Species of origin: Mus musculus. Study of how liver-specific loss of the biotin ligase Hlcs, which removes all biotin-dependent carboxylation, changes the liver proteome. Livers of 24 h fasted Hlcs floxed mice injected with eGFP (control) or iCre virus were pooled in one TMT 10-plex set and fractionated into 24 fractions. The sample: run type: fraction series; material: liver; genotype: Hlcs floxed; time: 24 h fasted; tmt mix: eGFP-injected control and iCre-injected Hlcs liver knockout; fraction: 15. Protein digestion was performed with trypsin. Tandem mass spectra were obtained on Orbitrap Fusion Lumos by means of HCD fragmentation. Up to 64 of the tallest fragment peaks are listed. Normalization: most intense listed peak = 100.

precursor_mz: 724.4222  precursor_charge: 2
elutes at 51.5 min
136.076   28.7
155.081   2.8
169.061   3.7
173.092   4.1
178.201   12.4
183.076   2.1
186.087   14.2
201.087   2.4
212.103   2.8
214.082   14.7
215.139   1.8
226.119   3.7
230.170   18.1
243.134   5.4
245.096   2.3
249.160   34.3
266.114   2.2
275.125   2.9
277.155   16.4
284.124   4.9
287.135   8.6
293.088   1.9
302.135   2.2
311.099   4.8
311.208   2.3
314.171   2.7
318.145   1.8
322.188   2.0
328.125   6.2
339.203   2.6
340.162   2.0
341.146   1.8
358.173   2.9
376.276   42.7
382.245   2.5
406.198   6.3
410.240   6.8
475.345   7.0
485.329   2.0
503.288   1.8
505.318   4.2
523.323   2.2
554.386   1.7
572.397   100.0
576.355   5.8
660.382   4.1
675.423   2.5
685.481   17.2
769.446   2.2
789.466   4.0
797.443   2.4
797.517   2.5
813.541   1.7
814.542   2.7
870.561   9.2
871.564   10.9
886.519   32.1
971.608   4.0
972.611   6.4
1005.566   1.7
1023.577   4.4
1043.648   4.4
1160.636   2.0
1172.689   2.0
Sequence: YLEATGQLPVK[TMT6plex]
P(correct): 99%
Modifications: a TMT 6/10/11-plex tag on K11 | Elemental formula: C64[13C]4H111N14[15N]O19 | Monoisotopic mass: 1446.8285 Da | Share of listed intensity explained: 66% | Protein's organism: Mus musculus | Precursor neutral mass: 1446.830 Da
Annotated peaks: 572.397 -> y(3); 376.276 -> y(1); 249.160 -> a(2); 136.076 -> Imm-Y; 230.170 -> intact tag; 685.481 -> y(4); 277.155 -> b(2); 186.087 -> GQ internal; 870.561 -> y(6); 287.135 -> TGQ internal; 475.345 -> y(2); 406.198 -> b(3); 243.134 -> LE internal; 284.124 -> EAT-H2O internal; 173.092 -> AT internal; 971.608 -> y(7); 358.173 -> ATGQ internal; 155.081 -> AT-H2O internal; 314.171 -> LEA internal; 339.203 -> QLP internal; 201.087 -> EA internal; 302.135 -> EAT internal; 183.076 -> EA-H2O internal; 215.139 -> LE-CO internal; 554.386 -> y(3)-H2O; 813.541 -> y(5)